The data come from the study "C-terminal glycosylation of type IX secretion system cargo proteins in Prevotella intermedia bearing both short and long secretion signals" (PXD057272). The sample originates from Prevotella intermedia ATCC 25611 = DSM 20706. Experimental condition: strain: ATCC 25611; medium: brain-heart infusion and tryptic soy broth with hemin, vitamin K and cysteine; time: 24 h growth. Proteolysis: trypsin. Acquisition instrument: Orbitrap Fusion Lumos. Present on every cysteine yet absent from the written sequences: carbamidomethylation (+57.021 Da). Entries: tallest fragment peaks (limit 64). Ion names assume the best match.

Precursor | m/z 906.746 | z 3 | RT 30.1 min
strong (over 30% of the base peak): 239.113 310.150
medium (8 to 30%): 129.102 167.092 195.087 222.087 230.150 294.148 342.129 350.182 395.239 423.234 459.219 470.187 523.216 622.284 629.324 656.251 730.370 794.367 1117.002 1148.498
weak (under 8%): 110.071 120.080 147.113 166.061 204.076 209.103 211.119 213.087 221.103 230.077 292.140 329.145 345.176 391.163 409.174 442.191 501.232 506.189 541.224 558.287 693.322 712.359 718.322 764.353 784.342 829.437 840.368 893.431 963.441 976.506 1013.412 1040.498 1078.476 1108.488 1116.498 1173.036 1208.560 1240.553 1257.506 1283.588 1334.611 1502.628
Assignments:
147.11,y1
294.15,y2
409.17,y3
523.22,y4
622.28,y5
693.32,y6
794.37,y7
893.43,y8
1040.50,y9
1283.59,y11
1148.50,y20++
1240.55,y22++
239.11,b2
310.15,b3
423.23,b4
764.35,b7
963.44,b9
1078.48,b10
718.32,b13++
129.10,y1-H2O
230.15,y2-CH4SO
345.18,y3-CH4SO
391.16,y3-H2O
459.22,y4-CH4SO
506.19,y4-NH3
558.29,y5-CH4SO
629.32,y6-CH4SO
730.37,y7-CH4SO
829.44,y8-CH4SO
976.51,y9-CH4SO
1334.61,y12-CH4SO
1116.50,y20-CH4SO++
1208.56,y22-CH4SO++
221.10,b2-H2O
292.14,b3-H2O
211.12,a2
395.24,a4
209.10,internal-HA
213.09,internal-PD
230.08,internal-ND
329.15,internal-EQA
342.13,internal-PDE
470.19,internal-PDEQ
541.22,internal-PDEQA
656.25,internal-PDEQAD
110.07,immonium H
120.08,immonium F
1117.00,y20-CH4SO++ isotope
Leading candidate: THALPDEQADKNDNEFVTAVNDM[Oxidation]K 99%
PTMs: oxidation on M23; Calculated mass: 2717.2239 Da; Matched intensity: 86%; Bond coverage: 16 of 23; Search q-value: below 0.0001; Measured neutral mass: 2717.216 Da; Order not fixed by the main ion series: T1-H2, P5-E7, Q8-A9, K11-D13, N14-E15